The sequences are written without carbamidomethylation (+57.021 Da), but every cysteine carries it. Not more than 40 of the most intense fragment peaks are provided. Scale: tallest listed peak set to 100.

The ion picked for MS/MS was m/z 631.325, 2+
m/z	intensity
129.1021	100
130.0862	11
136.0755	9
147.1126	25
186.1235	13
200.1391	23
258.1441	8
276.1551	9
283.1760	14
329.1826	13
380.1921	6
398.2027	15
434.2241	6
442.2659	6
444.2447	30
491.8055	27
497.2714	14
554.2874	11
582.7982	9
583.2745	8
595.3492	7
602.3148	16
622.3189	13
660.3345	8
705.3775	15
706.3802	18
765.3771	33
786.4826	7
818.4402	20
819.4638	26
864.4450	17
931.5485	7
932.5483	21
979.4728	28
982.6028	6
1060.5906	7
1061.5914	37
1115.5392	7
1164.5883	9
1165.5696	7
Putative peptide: PGKDVYGTPAEK (99%)
Mods: none; Chemical formula: C56H88N14O19; Bond coverage: 9 of 11; Precursor neutral mass: 1260.635 Da; Cleavage: one end was not made by the enzyme
Annotated peaks:
mz,ion
147.11,y(1) +K
276.16,y(2) +E
444.24,y(4) +PA
602.31,y(6) +GT
765.38,y(7) +Y
864.45,y(8) +V
979.47,y(9) +D
554.29,y(10)^2+ +K
1164.59,y(11) +G
582.80,y(11)^2+
283.18,b(3) +PGK
398.20,b(4) +D
497.27,b(5) +V
660.33,b(6) +Y
1115.54,b(11)
129.10,y(1)-H2O
130.09,y(1)-NH3
258.14,y(2)-H2O
329.18,y(3)-H2O
380.19,b(4)-H2O
622.32,parent-H2O^2+
186.12,GK internal
136.08,imm Y

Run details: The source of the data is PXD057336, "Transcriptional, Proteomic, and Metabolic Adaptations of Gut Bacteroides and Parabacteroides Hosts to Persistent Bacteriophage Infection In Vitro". Digestion enzyme: trypsin. Instrument = Orbitrap Exploris 480; fragmentation = HCD.